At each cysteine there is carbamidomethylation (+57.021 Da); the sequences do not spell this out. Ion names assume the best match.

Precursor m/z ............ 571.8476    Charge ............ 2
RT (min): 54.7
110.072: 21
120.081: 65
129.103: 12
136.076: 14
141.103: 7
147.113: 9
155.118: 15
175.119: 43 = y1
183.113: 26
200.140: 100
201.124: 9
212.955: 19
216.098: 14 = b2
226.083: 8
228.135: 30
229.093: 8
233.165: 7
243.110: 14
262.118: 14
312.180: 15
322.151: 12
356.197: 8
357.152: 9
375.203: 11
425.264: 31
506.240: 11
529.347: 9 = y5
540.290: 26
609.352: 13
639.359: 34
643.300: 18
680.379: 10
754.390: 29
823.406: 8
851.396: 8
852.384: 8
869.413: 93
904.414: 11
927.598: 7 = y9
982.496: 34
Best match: SQLATIVLAAR [60%]; alternatively VTSLNVGAIIR [10%]; alternatively something unlisted [30%]
More than one peptide fits the precursor and some of the fragments.

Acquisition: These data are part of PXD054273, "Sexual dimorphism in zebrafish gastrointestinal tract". Taxonomy: Danio rerio. The sample: material: gastrointestinal tract. Enzyme used for proteolysis: trypsin. Fragmentation: HCD; instrument: Q Exactive HF.